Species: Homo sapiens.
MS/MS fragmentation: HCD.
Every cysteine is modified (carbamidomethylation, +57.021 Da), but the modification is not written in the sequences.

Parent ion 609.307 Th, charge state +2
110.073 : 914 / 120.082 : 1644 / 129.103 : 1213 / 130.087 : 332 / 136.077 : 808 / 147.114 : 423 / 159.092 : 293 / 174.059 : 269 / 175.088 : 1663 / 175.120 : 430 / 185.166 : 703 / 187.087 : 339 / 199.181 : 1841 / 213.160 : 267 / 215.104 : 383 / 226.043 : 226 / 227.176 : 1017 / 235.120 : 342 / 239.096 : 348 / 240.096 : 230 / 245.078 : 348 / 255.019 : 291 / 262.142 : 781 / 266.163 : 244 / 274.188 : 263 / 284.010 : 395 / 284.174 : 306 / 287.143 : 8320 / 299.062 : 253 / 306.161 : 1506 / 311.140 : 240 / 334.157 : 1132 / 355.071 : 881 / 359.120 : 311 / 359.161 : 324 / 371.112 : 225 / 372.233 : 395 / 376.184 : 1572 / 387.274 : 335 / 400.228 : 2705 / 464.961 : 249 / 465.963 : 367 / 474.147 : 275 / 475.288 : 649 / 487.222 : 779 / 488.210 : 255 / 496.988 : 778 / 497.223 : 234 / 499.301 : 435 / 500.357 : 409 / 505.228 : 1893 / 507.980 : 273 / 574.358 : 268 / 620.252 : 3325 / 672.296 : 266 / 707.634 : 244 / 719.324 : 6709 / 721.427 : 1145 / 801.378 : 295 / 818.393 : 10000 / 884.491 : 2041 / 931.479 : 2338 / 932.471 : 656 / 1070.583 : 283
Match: (ac)-MLIVVDENDK
Est. probability: 0.90
Modified residues: acetylation on the N-terminus | Formula: C52H88N12O19S | Matched intensity: 67% | Protein: Isopentenyl-diphosphate delta-isomerase 2 (IDI2, Q9BXS1) | Position in protein: 20-29 | Organism: Homo sapiens | Precursor neutral mass: 1216.599 Da | Residues the ladder does not order: none
Annotation:
129.103,y1-H2O
130.087,y1-NH3
147.114,y1
174.059,b1
185.166,internal IV-CO
199.181,internal LI-CO
213.160,internal IV
215.104,internal VD
227.176,internal LI
245.078,internal DE
262.142,y2
287.143,b2
359.120,internal DEN
359.161,y3-NH3
372.233,a3
376.184,y3
400.228,b3
474.147,internal DEND
499.301,b4
505.228,y4
620.252,y5
719.324,y6
818.393,y7
931.479,y8